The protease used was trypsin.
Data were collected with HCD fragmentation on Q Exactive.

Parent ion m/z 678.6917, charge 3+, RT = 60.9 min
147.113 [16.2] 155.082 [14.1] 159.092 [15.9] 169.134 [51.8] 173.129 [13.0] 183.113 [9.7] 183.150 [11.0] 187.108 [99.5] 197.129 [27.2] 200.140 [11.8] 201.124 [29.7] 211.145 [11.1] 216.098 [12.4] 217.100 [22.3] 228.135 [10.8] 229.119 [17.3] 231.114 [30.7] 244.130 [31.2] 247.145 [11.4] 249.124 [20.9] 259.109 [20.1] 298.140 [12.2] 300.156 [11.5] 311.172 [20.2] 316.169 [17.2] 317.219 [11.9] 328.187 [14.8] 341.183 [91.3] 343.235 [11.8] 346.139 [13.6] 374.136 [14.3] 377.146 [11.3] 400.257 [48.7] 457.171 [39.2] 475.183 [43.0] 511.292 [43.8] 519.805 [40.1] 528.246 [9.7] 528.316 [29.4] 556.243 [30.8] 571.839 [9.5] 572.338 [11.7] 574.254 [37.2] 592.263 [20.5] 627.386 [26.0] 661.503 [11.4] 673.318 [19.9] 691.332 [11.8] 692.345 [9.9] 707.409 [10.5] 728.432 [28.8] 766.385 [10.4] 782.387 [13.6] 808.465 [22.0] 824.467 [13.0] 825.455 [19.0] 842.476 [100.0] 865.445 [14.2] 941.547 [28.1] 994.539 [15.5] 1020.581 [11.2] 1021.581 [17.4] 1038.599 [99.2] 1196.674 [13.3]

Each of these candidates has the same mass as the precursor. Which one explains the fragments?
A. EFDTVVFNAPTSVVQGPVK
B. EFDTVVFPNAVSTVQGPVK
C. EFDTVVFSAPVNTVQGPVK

C, EFDTVVFSAPVNTVQGPVK. b and y ions that find a matching peak: 8 for A, 9 for B and 13 for C.

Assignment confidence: 99%
Fragment matches:
147.11 y(1)
155.08 GP internal
169.13 PV-CO internal
173.13 TV-CO internal
183.11 TV-H2O internal
197.13 PV internal
200.14 VQ-CO internal
201.12 TV internal
216.10 NT internal
228.14 VQ internal
247.15 VF internal
249.12 a(2)
259.11 b(2)-H2O
311.17 PVN internal
343.24 y(3)
374.14 b(3)-H2O
400.26 y(4)
475.18 b(4)-H2O
511.29 y(5)-NH3
519.81 y(10)(2+)
528.32 y(5)
574.25 b(5)-H2O
592.26 b(5)
627.39 y(6)
673.32 b(6)-H2O
691.33 b(6)
728.43 y(7)
824.47 y(8)-H2O
825.46 y(8)-NH3
842.48 y(8)
941.55 y(9)
1020.58 y(10)-H2O
1038.60 y(10)
1196.67 y(12)